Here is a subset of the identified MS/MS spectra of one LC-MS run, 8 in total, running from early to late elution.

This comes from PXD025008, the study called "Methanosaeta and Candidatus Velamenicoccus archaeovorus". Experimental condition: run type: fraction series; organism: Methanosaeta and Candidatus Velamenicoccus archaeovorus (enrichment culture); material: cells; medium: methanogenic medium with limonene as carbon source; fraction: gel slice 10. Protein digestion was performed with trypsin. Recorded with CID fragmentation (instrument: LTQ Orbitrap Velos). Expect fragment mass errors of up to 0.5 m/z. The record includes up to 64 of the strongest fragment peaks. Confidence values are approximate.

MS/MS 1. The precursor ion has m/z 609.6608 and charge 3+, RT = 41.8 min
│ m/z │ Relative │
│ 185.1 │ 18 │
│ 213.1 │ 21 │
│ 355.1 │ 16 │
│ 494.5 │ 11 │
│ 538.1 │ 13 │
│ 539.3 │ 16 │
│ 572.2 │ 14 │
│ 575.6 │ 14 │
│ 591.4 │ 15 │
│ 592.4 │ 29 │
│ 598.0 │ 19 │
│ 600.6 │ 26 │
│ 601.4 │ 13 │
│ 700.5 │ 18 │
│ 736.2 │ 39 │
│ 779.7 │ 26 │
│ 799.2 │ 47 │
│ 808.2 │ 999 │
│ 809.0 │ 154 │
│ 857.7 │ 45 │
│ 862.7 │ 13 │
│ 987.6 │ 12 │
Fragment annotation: 736.2: y13²⁺; 779.7: y14²⁺ +S; 808.2: y15²⁺ +G; 857.7: y16²⁺ +V; 213.1: b2 +LV; 600.6: b7; 601.4: b7 13C
Proposed peptide: LVGSADGVIVLENNDRR (90%)

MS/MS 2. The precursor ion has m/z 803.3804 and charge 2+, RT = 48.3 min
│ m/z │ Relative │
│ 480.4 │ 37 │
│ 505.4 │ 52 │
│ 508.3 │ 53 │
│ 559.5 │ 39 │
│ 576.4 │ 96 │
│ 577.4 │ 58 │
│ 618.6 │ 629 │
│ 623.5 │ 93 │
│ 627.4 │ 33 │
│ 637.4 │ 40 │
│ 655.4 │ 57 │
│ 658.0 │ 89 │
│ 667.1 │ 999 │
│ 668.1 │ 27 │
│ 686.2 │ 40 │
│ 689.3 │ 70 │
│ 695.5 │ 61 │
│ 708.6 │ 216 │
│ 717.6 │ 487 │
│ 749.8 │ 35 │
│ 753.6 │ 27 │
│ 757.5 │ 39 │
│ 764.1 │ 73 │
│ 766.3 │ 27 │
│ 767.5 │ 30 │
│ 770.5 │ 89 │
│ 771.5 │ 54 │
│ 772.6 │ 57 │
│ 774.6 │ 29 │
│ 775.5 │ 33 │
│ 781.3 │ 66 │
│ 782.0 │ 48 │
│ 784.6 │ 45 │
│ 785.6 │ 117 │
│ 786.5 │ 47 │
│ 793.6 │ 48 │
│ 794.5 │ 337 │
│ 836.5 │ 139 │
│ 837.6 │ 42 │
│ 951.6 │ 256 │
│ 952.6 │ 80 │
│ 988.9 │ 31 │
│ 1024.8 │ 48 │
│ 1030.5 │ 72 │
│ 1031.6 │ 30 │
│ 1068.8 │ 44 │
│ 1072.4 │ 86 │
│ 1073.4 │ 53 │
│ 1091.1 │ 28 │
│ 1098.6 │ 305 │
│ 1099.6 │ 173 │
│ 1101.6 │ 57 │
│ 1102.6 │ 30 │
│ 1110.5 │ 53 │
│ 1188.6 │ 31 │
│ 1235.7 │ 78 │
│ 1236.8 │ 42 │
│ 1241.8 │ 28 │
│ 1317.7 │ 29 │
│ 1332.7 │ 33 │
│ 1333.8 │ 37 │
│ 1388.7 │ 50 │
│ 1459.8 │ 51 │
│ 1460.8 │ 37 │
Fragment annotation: 505.4: y5; 576.4: y6 +A; 836.5: y8 +FI; 951.6: y9 +D; 1098.6: y10 +F; 1235.7: y11 +H; 618.6: y11²⁺; 1332.7: y12 +P; 667.1: y12²⁺; 717.6: y13²⁺ +T; 508.3: b5; 655.4: b6 +F; 770.5: b7 +D; 1030.5: b9 +FI; 1101.6: b10 +A; 1188.6: b11 +S; 1317.7: b12 +E; 1388.7: b13 +A; 1459.8: b14 +A; 658.0: y12-H2O²⁺; 708.6: y13-H2O²⁺; 637.4: b6-H2O; 480.4: a5; 627.4: a6; 794.5: p-H2O²⁺; 771.5: b7 13C; 837.6: y8 13C; 952.6: y9 13C; 1031.6: b9 13C; 1099.6: y10 13C; 1102.6: b10 13C; 1236.8: y11 13C; 1460.8: b14 13C
Proposed peptide: GDTPHFDFIASEAAK (99%)

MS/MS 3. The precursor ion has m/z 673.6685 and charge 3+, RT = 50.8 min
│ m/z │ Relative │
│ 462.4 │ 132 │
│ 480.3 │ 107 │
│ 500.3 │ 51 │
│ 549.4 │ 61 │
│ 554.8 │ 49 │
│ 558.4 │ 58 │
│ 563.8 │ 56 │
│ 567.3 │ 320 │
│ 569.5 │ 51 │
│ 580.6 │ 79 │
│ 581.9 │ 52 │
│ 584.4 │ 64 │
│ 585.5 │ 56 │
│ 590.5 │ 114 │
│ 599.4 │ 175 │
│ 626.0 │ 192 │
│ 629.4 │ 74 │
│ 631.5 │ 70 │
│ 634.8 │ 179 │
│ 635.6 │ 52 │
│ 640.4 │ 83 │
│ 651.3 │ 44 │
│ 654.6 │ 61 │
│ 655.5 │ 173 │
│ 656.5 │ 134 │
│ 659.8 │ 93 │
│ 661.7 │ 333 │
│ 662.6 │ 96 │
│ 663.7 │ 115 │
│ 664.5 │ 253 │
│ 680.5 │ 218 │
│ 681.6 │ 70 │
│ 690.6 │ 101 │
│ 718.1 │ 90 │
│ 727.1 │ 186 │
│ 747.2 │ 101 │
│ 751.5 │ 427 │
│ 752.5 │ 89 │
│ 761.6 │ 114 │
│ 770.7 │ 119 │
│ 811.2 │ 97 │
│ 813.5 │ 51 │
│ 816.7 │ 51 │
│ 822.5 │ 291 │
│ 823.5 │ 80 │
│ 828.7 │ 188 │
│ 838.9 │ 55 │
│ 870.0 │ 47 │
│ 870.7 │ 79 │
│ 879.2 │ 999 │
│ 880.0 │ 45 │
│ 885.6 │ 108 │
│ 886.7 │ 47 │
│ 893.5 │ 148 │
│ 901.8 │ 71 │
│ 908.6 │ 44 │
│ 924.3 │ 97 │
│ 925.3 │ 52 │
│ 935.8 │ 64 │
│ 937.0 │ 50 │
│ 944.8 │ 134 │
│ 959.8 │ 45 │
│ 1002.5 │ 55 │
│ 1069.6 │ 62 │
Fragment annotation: 480.3: y4; 567.3: y5 +S; 680.5: y6 +L; 751.5: y7 +A; 822.5: y8 +A; 893.5: y9 +A; 690.6: y13²⁺; 747.2: y14²⁺ +L; 828.7: y15²⁺ +Y; 879.2: y16²⁺ +T; 944.8: y17²⁺ +M; 640.4: b5; 563.8: b9²⁺; 599.4: b10²⁺ +A; 634.8: b11²⁺ +A; 727.1: b13²⁺ +AL; 770.7: b14²⁺ +S; 549.4: y5-H2O; 590.5: b10-H2O²⁺; 626.0: b11-H2O²⁺; 761.6: b14-H2O²⁺; 681.6: y6 13C; 752.5: y7 13C; 823.5: y8 13C
Proposed peptide: MMTYLKDDQAAALSVYAK (99%)

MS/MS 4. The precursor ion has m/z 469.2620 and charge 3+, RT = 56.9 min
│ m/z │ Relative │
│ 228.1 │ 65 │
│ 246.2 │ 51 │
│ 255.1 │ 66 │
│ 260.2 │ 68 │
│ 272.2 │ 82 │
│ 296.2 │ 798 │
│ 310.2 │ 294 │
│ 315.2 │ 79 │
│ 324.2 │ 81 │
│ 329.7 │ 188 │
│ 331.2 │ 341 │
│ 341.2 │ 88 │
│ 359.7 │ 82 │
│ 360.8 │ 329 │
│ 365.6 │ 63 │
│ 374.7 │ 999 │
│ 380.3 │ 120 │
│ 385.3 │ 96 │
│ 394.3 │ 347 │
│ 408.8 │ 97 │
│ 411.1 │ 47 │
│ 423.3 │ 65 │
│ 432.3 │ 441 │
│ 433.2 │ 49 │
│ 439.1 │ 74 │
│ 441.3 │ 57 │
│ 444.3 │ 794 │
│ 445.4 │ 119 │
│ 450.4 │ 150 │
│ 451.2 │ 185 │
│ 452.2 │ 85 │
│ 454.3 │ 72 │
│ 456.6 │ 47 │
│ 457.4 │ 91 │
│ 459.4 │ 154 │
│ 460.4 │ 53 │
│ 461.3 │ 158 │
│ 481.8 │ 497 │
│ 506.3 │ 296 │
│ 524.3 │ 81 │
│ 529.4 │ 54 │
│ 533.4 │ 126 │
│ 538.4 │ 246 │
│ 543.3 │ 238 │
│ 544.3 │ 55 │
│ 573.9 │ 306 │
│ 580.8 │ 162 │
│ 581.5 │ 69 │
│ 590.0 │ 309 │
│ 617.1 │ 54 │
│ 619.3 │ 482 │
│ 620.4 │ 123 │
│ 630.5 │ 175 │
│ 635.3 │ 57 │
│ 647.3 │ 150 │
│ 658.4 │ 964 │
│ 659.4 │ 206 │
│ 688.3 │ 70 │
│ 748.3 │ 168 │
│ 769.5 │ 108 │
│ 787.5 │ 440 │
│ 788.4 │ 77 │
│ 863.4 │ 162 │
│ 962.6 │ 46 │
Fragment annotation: 260.2: y2 +LK; 331.2: y3 +A; 444.3: y4 +I; 543.3: y5 +V; 272.2: y5²⁺; 658.4: y6 +D; 329.7: y6²⁺; 787.5: y7 +E; 394.3: y7²⁺; 451.2: y8²⁺ +L; 590.0: y10²⁺ +DY; 228.1: b2 +AR; 506.3: b4 +DY; 619.3: b5 +L; 310.2: b5²⁺; 748.3: b6 +E; 374.7: b6²⁺; 863.4: b7 +D; 432.3: b7²⁺; 962.6: b8 +V; 481.8: b8²⁺; 538.4: b9²⁺ +I; 573.9: b10²⁺ +A; 630.5: b11²⁺ +L; 769.5: y7-H2O; 385.3: y7-H2O²⁺; 580.8: y10-H2O²⁺; 423.3: b7-H2O²⁺; 529.4: b9-H2O²⁺; 315.2: a3; 445.4: y4 13C; 544.3: y5 13C; 620.4: b5 13C; 659.4: y6 13C; 788.4: y7 13C
Proposed peptide: ARDYLEDVIALK (99%)

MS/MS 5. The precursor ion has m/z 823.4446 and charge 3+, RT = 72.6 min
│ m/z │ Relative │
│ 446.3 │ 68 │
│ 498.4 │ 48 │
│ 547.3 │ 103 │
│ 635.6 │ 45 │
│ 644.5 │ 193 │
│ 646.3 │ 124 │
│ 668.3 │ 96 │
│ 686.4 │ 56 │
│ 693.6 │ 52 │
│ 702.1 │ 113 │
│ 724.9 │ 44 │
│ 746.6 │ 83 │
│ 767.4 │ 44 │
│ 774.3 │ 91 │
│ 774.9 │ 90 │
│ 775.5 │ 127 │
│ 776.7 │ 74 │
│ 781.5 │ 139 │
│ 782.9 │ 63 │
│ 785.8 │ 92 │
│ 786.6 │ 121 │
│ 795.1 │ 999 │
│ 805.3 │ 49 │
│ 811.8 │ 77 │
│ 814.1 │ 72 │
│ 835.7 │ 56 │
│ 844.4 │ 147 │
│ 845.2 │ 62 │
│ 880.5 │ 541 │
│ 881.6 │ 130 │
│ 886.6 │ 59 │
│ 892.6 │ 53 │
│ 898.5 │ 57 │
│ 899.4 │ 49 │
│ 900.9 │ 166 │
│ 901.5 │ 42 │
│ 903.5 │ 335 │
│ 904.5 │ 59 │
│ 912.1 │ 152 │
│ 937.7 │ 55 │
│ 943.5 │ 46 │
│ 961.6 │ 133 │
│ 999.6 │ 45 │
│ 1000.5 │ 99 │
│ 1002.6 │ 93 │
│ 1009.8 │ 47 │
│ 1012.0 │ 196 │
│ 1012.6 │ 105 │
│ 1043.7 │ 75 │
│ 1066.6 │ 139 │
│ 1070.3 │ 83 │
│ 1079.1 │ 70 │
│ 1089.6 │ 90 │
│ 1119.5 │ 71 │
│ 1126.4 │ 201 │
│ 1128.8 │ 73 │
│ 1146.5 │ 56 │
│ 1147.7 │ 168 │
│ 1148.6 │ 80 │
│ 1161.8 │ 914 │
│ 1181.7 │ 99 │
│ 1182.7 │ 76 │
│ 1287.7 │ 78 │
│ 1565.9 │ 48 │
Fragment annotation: 446.3: y4; 547.3: y5 +T; 646.3: y6 +V; 775.5: y7 +E; 903.5: y8 +Q; 1002.6: y9 +V; 1089.6: y10 +S; 1287.7: y12 +PT; 644.5: y12²⁺; 702.1: y13²⁺ +D; 795.1: y15²⁺ +GE; 844.4: y16²⁺ +V; 900.9: y17²⁺ +L; 1043.7: y20²⁺ +DGL; 1079.1: y21²⁺ +A; 1128.8: y22²⁺ +V; 498.4: b5; 668.3: b7 +GL; 781.5: b8 +L; 880.5: b9 +V; 937.7: b10 +G; 1066.6: b11 +E; 1181.7: b12 +D; 1565.9: b16; 912.1: b18²⁺ +QE; 961.6: b19²⁺ +V; 1012.0: b20²⁺ +T; 1126.4: b22²⁺ +DL; 1161.8: b23²⁺ +A; 724.9: b15-H2O²⁺; 776.7: y7 13C; 881.6: b9 13C; 904.5: y8 13C; 1182.7: b12 13C
Proposed peptide: VLVADGLLVGEDPTSVQEVTDLAK (99%)

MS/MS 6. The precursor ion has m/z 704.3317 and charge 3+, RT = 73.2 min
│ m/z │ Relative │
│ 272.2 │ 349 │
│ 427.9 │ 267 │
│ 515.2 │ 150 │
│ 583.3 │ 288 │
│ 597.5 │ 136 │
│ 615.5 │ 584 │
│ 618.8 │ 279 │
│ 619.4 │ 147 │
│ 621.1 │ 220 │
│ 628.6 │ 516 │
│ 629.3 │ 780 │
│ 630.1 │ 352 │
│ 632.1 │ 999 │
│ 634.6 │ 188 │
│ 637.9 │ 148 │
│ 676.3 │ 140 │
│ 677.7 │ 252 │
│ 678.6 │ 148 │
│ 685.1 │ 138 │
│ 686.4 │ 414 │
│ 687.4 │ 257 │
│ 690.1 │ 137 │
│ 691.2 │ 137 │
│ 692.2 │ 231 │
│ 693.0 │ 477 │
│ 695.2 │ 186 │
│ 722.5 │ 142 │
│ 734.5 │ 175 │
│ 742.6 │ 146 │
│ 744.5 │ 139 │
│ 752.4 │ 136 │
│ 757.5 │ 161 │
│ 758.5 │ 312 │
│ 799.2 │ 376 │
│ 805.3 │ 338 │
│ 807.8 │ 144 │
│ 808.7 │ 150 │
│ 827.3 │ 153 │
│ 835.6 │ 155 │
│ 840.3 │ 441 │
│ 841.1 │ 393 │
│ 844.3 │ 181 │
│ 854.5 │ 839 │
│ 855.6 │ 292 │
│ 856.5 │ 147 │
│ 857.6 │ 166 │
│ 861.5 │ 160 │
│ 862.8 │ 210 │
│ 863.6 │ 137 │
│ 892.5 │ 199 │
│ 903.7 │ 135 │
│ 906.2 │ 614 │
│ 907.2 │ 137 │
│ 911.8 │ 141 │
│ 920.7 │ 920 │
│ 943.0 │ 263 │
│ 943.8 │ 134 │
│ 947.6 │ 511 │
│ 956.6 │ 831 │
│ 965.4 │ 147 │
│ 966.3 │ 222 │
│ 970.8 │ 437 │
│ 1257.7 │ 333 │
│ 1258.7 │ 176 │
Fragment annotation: 272.2: y2 +PR; 515.2: y4 +QD; 628.6: y5 +L; 757.5: y6 +E; 854.5: y7 +P; 427.9: y7²⁺; 634.6: y10²⁺ +HEF; 805.3: y13²⁺ +DLL; 840.3: y14²⁺ +A; 906.2: y15²⁺ +M; 970.8: y16²⁺ +E; 844.3: b8; 1257.7: b11 +HEF; 629.3: b11²⁺; 742.6: b13²⁺ +PE; 799.2: b14²⁺ +L; 920.7: b16²⁺ +QD; 855.6: y7 13C; 1258.7: b11 13C
Proposed peptide: GNEMADLLHEFPELQDPR (99%)

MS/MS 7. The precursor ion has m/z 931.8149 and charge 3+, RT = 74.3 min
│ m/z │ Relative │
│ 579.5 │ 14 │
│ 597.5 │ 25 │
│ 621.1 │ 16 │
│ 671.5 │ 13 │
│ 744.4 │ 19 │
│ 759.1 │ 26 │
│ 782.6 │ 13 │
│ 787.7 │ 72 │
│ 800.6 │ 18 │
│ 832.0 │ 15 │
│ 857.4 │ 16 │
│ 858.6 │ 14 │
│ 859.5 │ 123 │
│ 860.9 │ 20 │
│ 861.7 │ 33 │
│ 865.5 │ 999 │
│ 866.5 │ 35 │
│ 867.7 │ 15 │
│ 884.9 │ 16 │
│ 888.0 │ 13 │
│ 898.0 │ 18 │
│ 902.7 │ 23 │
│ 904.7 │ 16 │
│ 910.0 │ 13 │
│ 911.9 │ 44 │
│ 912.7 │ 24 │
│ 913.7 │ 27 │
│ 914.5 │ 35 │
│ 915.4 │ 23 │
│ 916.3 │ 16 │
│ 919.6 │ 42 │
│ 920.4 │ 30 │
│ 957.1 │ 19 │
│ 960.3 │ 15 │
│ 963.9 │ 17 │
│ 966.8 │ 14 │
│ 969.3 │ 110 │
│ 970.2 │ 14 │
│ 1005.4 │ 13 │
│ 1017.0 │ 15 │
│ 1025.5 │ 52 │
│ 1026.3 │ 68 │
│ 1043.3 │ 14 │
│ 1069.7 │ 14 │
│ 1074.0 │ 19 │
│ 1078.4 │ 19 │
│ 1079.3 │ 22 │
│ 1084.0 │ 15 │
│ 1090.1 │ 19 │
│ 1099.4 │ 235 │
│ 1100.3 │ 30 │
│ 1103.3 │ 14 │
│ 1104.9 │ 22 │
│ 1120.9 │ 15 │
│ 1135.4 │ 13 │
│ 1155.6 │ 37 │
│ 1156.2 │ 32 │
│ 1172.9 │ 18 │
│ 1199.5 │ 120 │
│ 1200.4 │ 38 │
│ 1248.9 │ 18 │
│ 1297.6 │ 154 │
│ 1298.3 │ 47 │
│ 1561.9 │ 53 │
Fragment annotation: 759.1: y14²⁺; 787.7: y15²⁺ +G; 911.9: y17²⁺ +TF; 969.3: y18²⁺ +D; 1025.5: y19²⁺ +I; 1099.4: y20²⁺ +F; 1155.6: y21²⁺ +L; 1199.5: y22²⁺ +S; 1297.6: y24²⁺ +PV; 865.5: y24³⁺; 597.5: b6; 859.5: y24-H2O³⁺ or y24-NH3³⁺
Proposed peptide: AEPVSLFIDTFGTGQASDEKIELAVR (90%)

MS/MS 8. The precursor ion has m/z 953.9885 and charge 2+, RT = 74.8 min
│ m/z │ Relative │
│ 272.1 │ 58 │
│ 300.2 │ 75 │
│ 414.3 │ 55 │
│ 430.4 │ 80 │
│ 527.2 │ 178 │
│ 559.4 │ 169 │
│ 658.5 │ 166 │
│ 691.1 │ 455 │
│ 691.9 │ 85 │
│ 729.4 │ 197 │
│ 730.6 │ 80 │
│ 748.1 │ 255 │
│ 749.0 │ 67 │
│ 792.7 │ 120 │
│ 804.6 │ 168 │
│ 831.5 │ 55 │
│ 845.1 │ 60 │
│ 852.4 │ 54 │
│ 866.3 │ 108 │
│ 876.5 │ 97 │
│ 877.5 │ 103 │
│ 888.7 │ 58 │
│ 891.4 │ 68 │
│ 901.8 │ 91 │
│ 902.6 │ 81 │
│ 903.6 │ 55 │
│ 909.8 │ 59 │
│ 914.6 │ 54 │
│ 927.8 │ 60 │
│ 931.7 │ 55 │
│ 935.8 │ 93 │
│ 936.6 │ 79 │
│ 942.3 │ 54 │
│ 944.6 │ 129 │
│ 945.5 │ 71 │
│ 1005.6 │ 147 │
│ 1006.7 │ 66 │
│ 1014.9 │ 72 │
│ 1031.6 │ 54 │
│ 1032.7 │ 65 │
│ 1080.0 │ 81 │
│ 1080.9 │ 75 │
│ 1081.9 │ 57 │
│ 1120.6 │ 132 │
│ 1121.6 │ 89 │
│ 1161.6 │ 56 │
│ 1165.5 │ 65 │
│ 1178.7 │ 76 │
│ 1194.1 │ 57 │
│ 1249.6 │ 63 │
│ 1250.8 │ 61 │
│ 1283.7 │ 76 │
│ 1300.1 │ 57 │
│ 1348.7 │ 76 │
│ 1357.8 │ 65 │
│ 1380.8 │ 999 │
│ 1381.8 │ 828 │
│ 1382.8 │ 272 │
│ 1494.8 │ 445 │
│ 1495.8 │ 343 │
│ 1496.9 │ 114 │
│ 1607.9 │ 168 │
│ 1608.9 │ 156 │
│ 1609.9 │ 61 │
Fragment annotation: 430.4: y4; 559.4: y5 +E; 658.5: y6 +V; 729.4: y7 +A; 876.5: y8 +F; 1005.6: y9 +E; 1120.6: y10 +D; 1283.7: y11 +Y; 1380.8: y12 +P; 691.1: y12²⁺; 1494.8: y13 +N; 748.1: y13²⁺; 1607.9: y14 +I; 804.6: y14²⁺; 300.2: b2 +WI; 527.2: b4 +IN; 1031.6: b8; 1178.7: b9 +F; 1249.6: b10 +A; 1348.7: b11 +V; 1161.6: b9-NH3; 730.6: y7 13C; 1006.7: y9 13C; 1121.6: y10 13C; 1381.8: y12 13C; 1495.8: y13 13C; 1608.9: y14 13C
Proposed peptide: WIINPYDEFAVEAALR (99%)